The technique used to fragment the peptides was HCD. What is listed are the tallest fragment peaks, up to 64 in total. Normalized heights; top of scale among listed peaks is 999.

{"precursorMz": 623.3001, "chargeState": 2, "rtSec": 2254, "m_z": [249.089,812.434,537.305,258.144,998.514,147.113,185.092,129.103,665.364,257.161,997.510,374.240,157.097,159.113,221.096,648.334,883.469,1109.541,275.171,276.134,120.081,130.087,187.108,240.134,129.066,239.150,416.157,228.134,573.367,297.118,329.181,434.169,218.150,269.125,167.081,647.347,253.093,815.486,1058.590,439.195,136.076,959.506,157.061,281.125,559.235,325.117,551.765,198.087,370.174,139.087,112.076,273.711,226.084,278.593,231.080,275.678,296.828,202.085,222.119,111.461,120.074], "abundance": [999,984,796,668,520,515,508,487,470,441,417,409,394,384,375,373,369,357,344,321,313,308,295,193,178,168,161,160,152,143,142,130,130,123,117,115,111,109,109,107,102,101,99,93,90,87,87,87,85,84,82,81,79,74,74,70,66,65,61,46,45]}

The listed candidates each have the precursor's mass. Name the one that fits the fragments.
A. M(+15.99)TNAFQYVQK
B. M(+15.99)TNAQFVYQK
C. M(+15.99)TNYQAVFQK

A

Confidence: firm, 99%
Annotation:
| m/z | ion |
|---|---|
| 120.081 | Imm-F |
| 129.103 | y1-H2O |
| 130.087 | y1-NH3 |
| 136.076 | Imm-Y |
| 147.113 | y1 |
| 185.092 | b2-CH4SO |
| 221.096 | a2 |
| 228.134 | int VQ |
| 231.080 | b2-H2O |
| 249.089 | b2 |
| 257.161 | y2-H2O |
| 258.144 | y2-NH3 |
| 275.171 | y2 |
| 276.134 | int FQ |
| 370.174 | b4-CH4SO |
| 374.240 | y3 |
| 416.157 | b4-H2O |
| 434.169 | b4 |
| 439.195 | int FQY |
| 537.305 | y4 |
| 648.334 | y5-NH3 |
| 665.364 | y5 |
| 812.434 | y6 |
| 883.469 | y7 |
| 997.510 | y8 |
| 998.514 | y8 isotope |